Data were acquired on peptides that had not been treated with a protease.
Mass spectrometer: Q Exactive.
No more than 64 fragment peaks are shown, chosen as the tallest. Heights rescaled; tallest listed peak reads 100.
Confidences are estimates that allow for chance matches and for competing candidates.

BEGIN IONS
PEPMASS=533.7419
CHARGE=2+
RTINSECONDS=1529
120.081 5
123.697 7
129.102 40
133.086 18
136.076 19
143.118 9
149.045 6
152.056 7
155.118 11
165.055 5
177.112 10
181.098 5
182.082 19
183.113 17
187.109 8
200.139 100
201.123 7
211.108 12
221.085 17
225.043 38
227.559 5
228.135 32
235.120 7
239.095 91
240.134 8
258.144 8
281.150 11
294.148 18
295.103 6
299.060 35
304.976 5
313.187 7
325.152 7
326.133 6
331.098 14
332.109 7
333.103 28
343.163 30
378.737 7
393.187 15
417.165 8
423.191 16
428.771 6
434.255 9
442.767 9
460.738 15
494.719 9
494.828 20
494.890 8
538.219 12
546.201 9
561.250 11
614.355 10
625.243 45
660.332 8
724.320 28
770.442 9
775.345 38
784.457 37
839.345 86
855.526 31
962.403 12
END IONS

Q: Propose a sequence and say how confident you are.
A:
1. NLDVSDEKM(+15.99), almost certain, 99%

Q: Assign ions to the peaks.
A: 200.139 (a2), 839.345 (y7), 625.243 (y5), 775.345 (y7-CH4SO), 228.135 (b2), 343.163 (b3), 724.320 (y6), 294.148 (y2), 423.191 (y3), 538.219 (y4), 211.108 (b2-NH3), 561.250 (y5-CH4SO), 417.165 (internal DVSD), 332.109 (internal SDE), 325.152 (b3-H2O), 326.133 (b3-NH3)

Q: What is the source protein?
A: RWD domain-containing protein 2B (RWDD2B, P57060), residues 90 to 98.

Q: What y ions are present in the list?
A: y2, y3, y4, y5, y6 and y7.